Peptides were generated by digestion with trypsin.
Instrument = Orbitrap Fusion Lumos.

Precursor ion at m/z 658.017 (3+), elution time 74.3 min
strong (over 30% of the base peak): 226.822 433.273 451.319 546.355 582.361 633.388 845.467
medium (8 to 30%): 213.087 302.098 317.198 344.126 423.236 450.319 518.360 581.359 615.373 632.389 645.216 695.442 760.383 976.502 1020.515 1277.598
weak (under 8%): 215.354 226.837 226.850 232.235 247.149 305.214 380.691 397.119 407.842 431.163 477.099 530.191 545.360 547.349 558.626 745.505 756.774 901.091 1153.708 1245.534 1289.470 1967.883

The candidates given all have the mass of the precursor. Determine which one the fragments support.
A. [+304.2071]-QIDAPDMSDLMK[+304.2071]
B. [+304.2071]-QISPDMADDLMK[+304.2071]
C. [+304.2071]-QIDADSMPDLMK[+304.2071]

Choice B ([+304.2071]-QISPDMADDLMK[+304.2071]).

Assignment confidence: very high
Explained peaks:
y1	451.32
y2	582.36
y3	695.44
b1	433.27
b2	546.36
b3	633.39
b5	845.47
b6	976.50
b9	1277.60
b3-H2O	615.37
a2	518.36
internal PD	213.09
internal ADD	302.10
internal PDM	344.13
internal PDMAD	530.19
internal PDMADD	645.22
cleaved tag	305.21